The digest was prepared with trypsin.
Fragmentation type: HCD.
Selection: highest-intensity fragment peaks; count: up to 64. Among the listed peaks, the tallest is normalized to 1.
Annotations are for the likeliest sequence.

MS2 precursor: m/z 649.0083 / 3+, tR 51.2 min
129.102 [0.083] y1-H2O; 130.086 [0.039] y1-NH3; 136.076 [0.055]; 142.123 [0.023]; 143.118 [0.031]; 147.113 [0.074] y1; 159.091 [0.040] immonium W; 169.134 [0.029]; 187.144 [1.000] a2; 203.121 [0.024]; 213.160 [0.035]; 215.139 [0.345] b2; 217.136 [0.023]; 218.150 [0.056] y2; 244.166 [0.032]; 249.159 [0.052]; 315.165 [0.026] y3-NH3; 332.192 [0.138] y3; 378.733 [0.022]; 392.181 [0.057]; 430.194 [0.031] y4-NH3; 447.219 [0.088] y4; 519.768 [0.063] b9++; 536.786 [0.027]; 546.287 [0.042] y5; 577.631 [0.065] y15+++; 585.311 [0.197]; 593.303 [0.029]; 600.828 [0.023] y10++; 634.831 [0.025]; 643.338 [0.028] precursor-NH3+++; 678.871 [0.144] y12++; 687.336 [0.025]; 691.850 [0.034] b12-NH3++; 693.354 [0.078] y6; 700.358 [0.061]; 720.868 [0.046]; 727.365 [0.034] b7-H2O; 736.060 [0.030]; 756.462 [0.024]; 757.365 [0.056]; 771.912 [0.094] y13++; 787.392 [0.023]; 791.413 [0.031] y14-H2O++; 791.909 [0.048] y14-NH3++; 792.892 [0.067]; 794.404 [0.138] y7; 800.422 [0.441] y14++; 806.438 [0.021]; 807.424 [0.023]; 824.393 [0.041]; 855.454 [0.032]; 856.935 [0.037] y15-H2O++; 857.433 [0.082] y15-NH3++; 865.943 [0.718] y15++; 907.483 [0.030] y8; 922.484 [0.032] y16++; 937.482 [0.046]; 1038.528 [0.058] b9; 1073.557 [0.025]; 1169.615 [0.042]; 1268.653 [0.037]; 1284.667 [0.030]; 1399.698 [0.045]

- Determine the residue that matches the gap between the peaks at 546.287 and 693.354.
  Here the gap is 147.067, a match for phenylalanine (F) with its residue mass of 147.068.

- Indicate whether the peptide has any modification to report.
  No, none.

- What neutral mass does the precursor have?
  1944.003 Da, the result of (m/z minus 1.00728) times 3.

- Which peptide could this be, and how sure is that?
  TLMGWGVRHITFVDNAK
Match probability: 0.99
Other candidates: nothing close